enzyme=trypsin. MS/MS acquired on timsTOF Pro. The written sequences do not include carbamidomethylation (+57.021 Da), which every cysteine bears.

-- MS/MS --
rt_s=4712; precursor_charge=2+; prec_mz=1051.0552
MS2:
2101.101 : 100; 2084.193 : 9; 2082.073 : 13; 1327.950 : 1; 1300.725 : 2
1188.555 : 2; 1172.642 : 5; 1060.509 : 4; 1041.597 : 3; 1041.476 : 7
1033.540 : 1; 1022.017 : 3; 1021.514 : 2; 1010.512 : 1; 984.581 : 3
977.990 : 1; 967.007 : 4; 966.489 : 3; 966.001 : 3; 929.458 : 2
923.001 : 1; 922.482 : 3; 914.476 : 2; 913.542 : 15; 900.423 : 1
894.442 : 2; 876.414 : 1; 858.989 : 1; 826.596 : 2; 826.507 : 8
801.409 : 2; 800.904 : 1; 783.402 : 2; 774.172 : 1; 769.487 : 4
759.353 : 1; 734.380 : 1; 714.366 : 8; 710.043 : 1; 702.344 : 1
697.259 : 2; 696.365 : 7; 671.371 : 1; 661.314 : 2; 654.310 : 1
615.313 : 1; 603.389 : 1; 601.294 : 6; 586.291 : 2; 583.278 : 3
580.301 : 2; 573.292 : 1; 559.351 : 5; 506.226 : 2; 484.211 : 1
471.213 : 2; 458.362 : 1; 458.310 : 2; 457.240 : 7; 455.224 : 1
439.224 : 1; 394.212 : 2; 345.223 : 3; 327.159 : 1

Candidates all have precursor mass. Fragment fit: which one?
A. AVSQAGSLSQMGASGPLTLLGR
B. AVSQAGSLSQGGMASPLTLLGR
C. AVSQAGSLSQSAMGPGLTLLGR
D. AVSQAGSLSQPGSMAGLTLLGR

Choose A, AVSQAGSLSQMGASGPLTLLGR. Ion matches (b and y): 19 for A, 13 for B, 13 for C and 12 for D.

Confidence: 0.99
Fragment annotation: 345.223: y3, 458.310: y4, 559.351: y5, 769.487: y7, 826.507: y8, 913.542: y9, 984.581: y10, 1041.597: y11, 1172.642: y12, 1300.725: y13, 922.482: y19^2, 966.001: y20^2, 457.240: b5, 601.294: b7, 714.366: b8, 801.409: b9, 929.458: b10, 1060.509: b11, 1188.555: b13, 439.224: b5-H2O, 583.278: b7-H2O, 696.365: b8-H2O, 783.402: b9-H2O, 573.292: a7, 2101.101: prec